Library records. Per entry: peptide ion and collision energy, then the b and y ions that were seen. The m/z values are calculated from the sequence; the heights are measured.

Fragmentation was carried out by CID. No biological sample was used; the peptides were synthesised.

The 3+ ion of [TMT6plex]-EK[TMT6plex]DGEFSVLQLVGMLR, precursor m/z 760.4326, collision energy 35
344.712 : 0.03 [y6²⁺]
359.213 : 0.05 [b1]
416.252 : 0.58 [b3²⁺]
419.243 : 0.02 [y3]
444.763 : 0.03 [b4²⁺]
476.265 : 0.14 [y4]
509.284 : 0.20 [b5²⁺]
558.334 : 0.03 [y10²⁺]
575.333 : 0.16 [y5]
582.819 : 0.17 [b6²⁺]
626.335 : 0.34 [b7²⁺]
631.868 : 0.03 [y11²⁺]
675.869 : 0.34 [b8²⁺]
688.417 : 0.17 [y6]
696.389 : 0.06 [y12²⁺]
716.471 : 0.03 [b2]
724.900 : 0.02 [y13²⁺]
732.411 : 1.00 [b9²⁺]
782.414 : 0.06 [y14²⁺]
796.440 : 0.50 [b10²⁺]
816.476 : 0.22 [y7]
831.498 : 0.05 [b3]
852.982 : 0.28 [b11²⁺]
888.519 : 0.03 [b4]
902.516 : 0.11 [b12²⁺]
929.560 : 0.22 [y8]
931.027 : 0.20 [b13²⁺]
961.043 : 0.09 [y15²⁺]
996.547 : 0.05 [b14²⁺]
1017.562 : 0.06 [b5]
1028.629 : 0.06 [y9]
1053.089 : 0.11 [b15²⁺]
1115.661 : 0.09 [y10]
1262.729 : 0.06 [y11]
1350.731 : 0.02 [b8]
1448.793 : 0.19 [y13]

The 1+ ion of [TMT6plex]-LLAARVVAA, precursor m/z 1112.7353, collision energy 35
343.254 : 0.15 [b1]
456.338 : 0.44 [b2]
515.330 : 0.07 [y5]
527.375 : 0.54 [b3]
586.367 : 0.10 [y6]
598.413 : 0.41 [b4]
657.404 : 0.09 [y7]
754.514 : 0.84 [b5]
770.488 : 0.10 [y8]
853.582 : 0.24 [b6]
952.651 : 0.37 [b7]
1023.688 : 1.00 [b8]

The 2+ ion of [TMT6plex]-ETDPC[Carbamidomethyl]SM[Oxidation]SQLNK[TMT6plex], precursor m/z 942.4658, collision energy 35
359.213 : 0.07 [b1]
376.276 : 0.03 [y1]
460.260 : 0.03 [b2]
490.319 : 0.03 [y2]
575.287 : 1.00 [b3]
603.403 : 0.03 [y3]
818.493 : 0.03 [y5]
832.371 : 0.03 [b5]
1309.644 : 0.66 [y9]

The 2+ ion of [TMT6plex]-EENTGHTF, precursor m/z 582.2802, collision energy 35
267.134 : 0.05 [y2]
359.213 : 0.01 [b1]
404.193 : 0.03 [y3]
449.217 : 0.57 [b6²⁺]
461.214 : 0.01 [y4]
488.255 : 0.03 [b2]
499.741 : 1.00 [b7²⁺]
562.262 : 0.01 [y5]
602.298 : 0.03 [b3]
676.305 : 0.01 [y6]
703.346 : 0.06 [b4]
760.367 : 0.33 [b5]
897.426 : 0.11 [b6]

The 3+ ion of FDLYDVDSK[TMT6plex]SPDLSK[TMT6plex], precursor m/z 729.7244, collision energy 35
263.103 : 0.02 [b2]
376.187 : 0.21 [b3]
394.739 : 0.21 [y5²⁺]
438.255 : 0.05 [y6²⁺]
463.308 : 0.27 [y2]
539.250 : 0.04 [b4]
576.392 : 0.20 [y3]
616.884 : 0.15 [y7²⁺]
654.277 : 0.10 [b5]
656.835 : 0.23 [b9²⁺]
660.400 : 0.21 [y8²⁺]
691.419 : 0.46 [y4]
700.351 : 0.72 [b10²⁺]
717.914 : 0.49 [y9²⁺]
748.877 : 0.34 [b11²⁺]
753.345 : 0.12 [b6]
767.448 : 0.25 [y10²⁺]
788.472 : 1.00 [y5]
806.391 : 0.09 [b12²⁺]
824.962 : 0.50 [y11²⁺]
862.933 : 0.08 [b13²⁺]
868.372 : 0.09 [b7]
875.504 : 0.55 [y6]
906.449 : 0.24 [b14²⁺]
955.404 : 0.04 [b8]
963.035 : 0.03 [y13²⁺]
1020.549 : 0.02 [y14²⁺]
1312.662 : 0.02 [b9]
1399.694 : 0.08 [b10]

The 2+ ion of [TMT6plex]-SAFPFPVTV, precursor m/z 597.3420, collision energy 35
219.134 : 0.28 [y2]
317.202 : 0.01 [b1]
388.239 : 0.02 [b2]
415.255 : 0.81 [y4]
535.308 : 0.28 [b3]
562.324 : 0.02 [y5]
659.376 : 0.25 [y6]
779.429 : 1.00 [b5]
806.445 : 0.01 [y7]
975.550 : 0.63 [b7]